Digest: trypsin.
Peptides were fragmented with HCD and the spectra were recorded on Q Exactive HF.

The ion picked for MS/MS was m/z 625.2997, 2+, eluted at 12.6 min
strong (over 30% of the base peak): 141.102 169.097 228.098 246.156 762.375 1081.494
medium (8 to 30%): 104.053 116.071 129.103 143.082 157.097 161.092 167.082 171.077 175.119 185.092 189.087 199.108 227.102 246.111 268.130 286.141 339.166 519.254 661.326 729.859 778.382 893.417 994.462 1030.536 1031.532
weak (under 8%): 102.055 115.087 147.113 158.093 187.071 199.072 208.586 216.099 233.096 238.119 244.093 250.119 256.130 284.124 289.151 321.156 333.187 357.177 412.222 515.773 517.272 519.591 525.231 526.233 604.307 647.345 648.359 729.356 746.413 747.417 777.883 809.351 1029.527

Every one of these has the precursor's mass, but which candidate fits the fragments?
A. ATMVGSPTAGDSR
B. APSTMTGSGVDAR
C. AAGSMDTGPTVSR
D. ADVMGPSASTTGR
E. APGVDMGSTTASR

Answer B: APSTMTGSGVDAR.

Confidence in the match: 0.99
Annotation: immonium M (104.05); internal-GV-CO (129.10); a(2) (141.10); internal-GV (157.10); y(1)-NH3 (158.09); internal-PS-H2O (167.08); b(2) (169.10); y(1) (175.12); internal-PS (185.09); internal-DA (187.07); internal-TM (233.10); b(3)-H2O (238.12); y(2) (246.16); b(3) (256.13); internal-PST-H2O (268.13); internal-PST (286.14); b(4)-H2O (339.17); b(4) (357.18); y(5) (517.27); y(6) (604.31); y(7) (661.33); y(8) (762.38); y(9) (893.42); y(10) (994.46); y(11) (1081.49)
Probably co-isolated: TSGAPPESNPADVKGEGTR, 3+, precursor 623.97. Ions: b(2) (189.09); y(3) (333.19); y(5) (519.25); y(6) (647.35); y(7) (746.41); y(10) (1029.53)